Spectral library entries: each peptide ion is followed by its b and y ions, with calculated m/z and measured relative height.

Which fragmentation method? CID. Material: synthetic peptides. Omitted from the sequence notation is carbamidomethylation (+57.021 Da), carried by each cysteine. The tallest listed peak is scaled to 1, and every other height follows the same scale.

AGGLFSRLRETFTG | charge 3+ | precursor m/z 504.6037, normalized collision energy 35
177.087 (0.020) = y2
186.087 (0.030) = b3
299.171 (0.150) = b4
324.155 (0.010) = y3
345.190 (0.020) = b7++
401.732 (0.050) = b8++
446.240 (0.100) = b5
479.783 (0.180) = b9++
490.270 (0.040) = y8++
533.786 (0.470) = y9++
544.304 (0.020) = b10++
594.828 (0.070) = b11++
607.320 (1.000) = y10++
663.862 (0.050) = y11++
668.362 (0.380) = b12++
689.373 (0.020) = b7
692.373 (0.270) = y12++
710.347 (0.080) = y6
718.886 (0.290) = b13++
720.883 (0.120) = y13++
802.457 (0.010) = b8
823.431 (0.010) = y7

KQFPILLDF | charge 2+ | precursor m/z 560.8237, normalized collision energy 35
166.086 (0.060) = y1
257.161 (0.020) = b2
281.113 (0.540) = y2
364.229 (0.020) = b6++
394.197 (0.190) = y3
404.229 (0.230) = b3
420.771 (0.150) = b7++
478.284 (0.310) = b8++
501.282 (0.020) = b4
507.281 (0.200) = y4
614.366 (0.300) = b5
620.365 (0.020) = y5
717.418 (0.300) = y6
727.450 (0.430) = b6
840.534 (1.000) = b7
864.487 (0.070) = y7
955.561 (0.400) = b8

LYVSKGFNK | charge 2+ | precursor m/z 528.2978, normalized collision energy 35
261.156 (0.025) = y2
277.155 (0.438) = b2
376.223 (0.088) = b3
390.224 (0.425) = y7++
408.224 (0.012) = y3
463.255 (0.050) = b4
465.246 (0.188) = y4
471.756 (0.488) = y8++
591.350 (0.025) = b5
593.341 (0.100) = y5
680.373 (0.550) = y6
779.441 (1.000) = y7
795.440 (0.038) = b7
909.483 (0.050) = b8
942.504 (0.050) = y8

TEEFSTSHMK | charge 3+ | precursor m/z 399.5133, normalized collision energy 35
139.580 (0.075) = y2++
147.113 (0.038) = y1
231.098 (0.325) = b2
251.626 (0.012) = y4++
278.153 (0.038) = y2
302.150 (0.038) = y5++
345.666 (0.075) = y6++
360.140 (0.050) = b3
415.212 (0.025) = y3
419.200 (0.112) = y7++
460.193 (0.025) = b8++
483.721 (1.000) = y8++
502.244 (0.075) = y4
507.209 (0.038) = b4
548.242 (0.337) = y9++
603.292 (0.050) = y5
690.324 (0.062) = y6

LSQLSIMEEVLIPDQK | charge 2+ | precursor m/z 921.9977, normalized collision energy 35
275.171 (0.050) = y2
329.182 (0.010) = b3
390.198 (0.060) = y3
442.266 (0.020) = b4
471.269 (0.030) = y8++
487.251 (1.000) = y4
529.298 (0.010) = b5
535.790 (0.010) = y9++
600.335 (0.240) = y5
601.310 (0.080) = y10++
642.382 (0.030) = b6
701.368 (0.070) = y12++
713.419 (0.100) = y6
757.910 (0.140) = y13++
773.423 (0.030) = b7
812.488 (0.050) = y7
821.940 (0.080) = y14++
865.456 (0.060) = y15++
902.465 (0.040) = b8
941.530 (0.020) = y8
1031.508 (0.020) = b9
1070.573 (0.030) = y9
1130.576 (0.120) = b10
1201.613 (0.090) = y10
1243.660 (0.330) = b11
1314.697 (0.020) = y11
1356.744 (0.680) = b12
1401.729 (0.050) = y12
1453.797 (0.390) = b13
1568.824 (0.020) = b14
1696.883 (0.020) = b15

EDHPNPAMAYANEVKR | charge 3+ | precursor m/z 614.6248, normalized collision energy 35
382.136 (0.083) = b3
440.238 (0.042) = y7++
475.756 (0.042) = y8++
625.322 (0.083) = y11++
645.368 (0.125) = y5
716.405 (0.125) = y6
730.869 (1.000) = y13++
799.399 (0.042) = y14++
879.468 (0.083) = y7

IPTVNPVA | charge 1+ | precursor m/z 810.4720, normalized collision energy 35
286.176 (0.100) = y3
312.192 (0.040) = b3
400.219 (0.220) = y4
411.260 (0.080) = b4
499.287 (0.030) = y5
525.303 (1.000) = b5
600.335 (0.010) = y6
622.356 (0.100) = b6
697.388 (0.160) = y7
721.424 (0.490) = b7

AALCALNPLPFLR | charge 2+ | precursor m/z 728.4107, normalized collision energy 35
288.203 (0.021) = y2
416.196 (0.042) = b4
435.271 (0.021) = y3
487.233 (0.104) = b5
532.324 (0.896) = y4
600.317 (0.312) = b6
600.832 (0.062) = y10++
645.408 (0.104) = y5
657.374 (0.125) = y11++
692.892 (0.062) = y12++
714.360 (0.375) = b7
742.461 (1.000) = y6
811.413 (0.146) = b8
856.504 (0.438) = y7
924.497 (0.542) = b9
969.588 (0.208) = y8
1040.625 (0.125) = y9
1200.656 (0.021) = y10
1281.702 (0.083) = b12

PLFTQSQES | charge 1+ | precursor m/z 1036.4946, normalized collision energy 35
358.213 (0.070) = b3
363.151 (0.020) = y3
450.183 (0.030) = y4
459.260 (0.090) = b4
578.242 (0.060) = y5
587.319 (0.440) = b5
674.351 (0.190) = b6
679.289 (0.120) = y6
802.409 (0.350) = b7
826.358 (0.110) = y7
931.452 (1.000) = b8
939.442 (0.010) = y8

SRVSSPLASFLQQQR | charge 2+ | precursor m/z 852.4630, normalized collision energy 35
244.140 (0.038) = b2
303.178 (0.025) = y2
343.209 (0.038) = b3
430.241 (0.088) = b4
431.236 (0.075) = y3
443.243 (0.038) = b9++
489.262 (0.088) = y8++
516.777 (0.025) = b10++
517.273 (0.150) = b5
559.295 (0.137) = y4
573.319 (0.038) = b11++
594.330 (0.062) = y10++
614.326 (0.025) = b6
637.349 (0.025) = b12++
672.379 (0.387) = y5
681.362 (0.050) = y12++
701.378 (0.038) = b13++
727.410 (0.188) = b7
730.896 (0.050) = y13++
765.407 (0.038) = b14++
798.447 (0.375) = b8
808.947 (0.125) = y14++
819.447 (0.250) = y6
885.479 (0.162) = b9
906.479 (0.500) = y7
977.516 (0.387) = y8
1032.547 (0.288) = b10
1090.600 (0.100) = y9
1145.631 (0.312) = b11
1187.653 (1.000) = y10
1273.690 (0.325) = b12
1274.685 (0.375) = y11
1361.717 (0.325) = y12
1401.749 (0.162) = b13
1460.786 (0.337) = y13
1529.807 (0.238) = b14

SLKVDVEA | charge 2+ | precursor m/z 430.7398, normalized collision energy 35
201.123 (0.250) = b2
219.098 (0.070) = y2
318.166 (0.040) = y3
321.695 (0.060) = b6++
329.218 (0.040) = b3
330.682 (0.010) = y6++
386.216 (1.000) = b7++
387.224 (0.320) = y7++
532.261 (0.050) = y5
543.314 (0.050) = b5
642.382 (0.300) = b6
660.356 (0.250) = y6
771.425 (0.520) = b7

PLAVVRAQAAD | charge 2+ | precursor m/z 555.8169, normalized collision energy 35
205.082 (0.040) = y2
211.144 (0.230) = b2
276.119 (0.070) = y3
282.181 (0.270) = b3
354.232 (0.050) = b7++
381.250 (0.260) = b4
404.178 (0.120) = y4
418.261 (0.160) = b8++
453.780 (0.740) = b9++
475.215 (0.170) = y5
480.318 (0.210) = b5
489.298 (0.990) = b10++
507.291 (0.050) = y10++
631.316 (0.220) = y6
636.419 (0.130) = b6
707.456 (0.100) = b7
730.384 (0.590) = y7
829.453 (0.310) = y8
835.515 (0.350) = b8
900.490 (1.000) = y9
906.552 (0.150) = b9
977.589 (0.020) = b10
1013.574 (0.060) = y10

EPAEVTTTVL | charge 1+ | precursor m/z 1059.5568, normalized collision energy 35
526.251 (0.085) = b5
627.298 (0.056) = b6
728.346 (0.056) = b7
829.394 (0.310) = b8
928.462 (1.000) = b9
930.514 (0.028) = y9